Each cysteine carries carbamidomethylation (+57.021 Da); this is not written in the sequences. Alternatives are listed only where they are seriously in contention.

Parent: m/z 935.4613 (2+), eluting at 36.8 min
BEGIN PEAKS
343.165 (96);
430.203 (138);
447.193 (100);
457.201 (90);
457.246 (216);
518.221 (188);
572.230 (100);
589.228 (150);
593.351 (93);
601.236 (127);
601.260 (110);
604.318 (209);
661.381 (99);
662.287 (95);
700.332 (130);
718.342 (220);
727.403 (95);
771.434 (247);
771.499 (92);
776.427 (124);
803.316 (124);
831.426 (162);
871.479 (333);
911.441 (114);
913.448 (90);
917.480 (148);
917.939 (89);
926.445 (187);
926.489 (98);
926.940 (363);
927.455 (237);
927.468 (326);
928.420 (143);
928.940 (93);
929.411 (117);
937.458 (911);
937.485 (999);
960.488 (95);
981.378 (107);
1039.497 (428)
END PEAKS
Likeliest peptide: LM(ox)DAATVLGACGTAYALR
Confidence: 90%
PTMs: oxidation on M2 | Elemental formula: C79H132N22O26S2 | Cleavages seen: 5 of 17 | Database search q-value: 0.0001 | Order taken from the database: L1-A4, T6-V7, G9-A10, C11-R18
What each peak is: 1039.497 = y10, 926.940 = prec-NH3++, 718.342 = b7, 518.221 = b5, 926.445 = prec-H2O++, 831.426 = b8, 700.332 = b7-H2O, 911.441 = y8, 601.260 = b6-H2O, 447.193 = b4

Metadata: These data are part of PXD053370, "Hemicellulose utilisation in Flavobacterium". The specimen is from Flavobacterium sp. F52. Recorded for this sample: material: whole cells; medium: minimal A medium with glucose. The peptides come from proteins digested with trypsin. Instrument of acquisition: Orbitrap Fusion.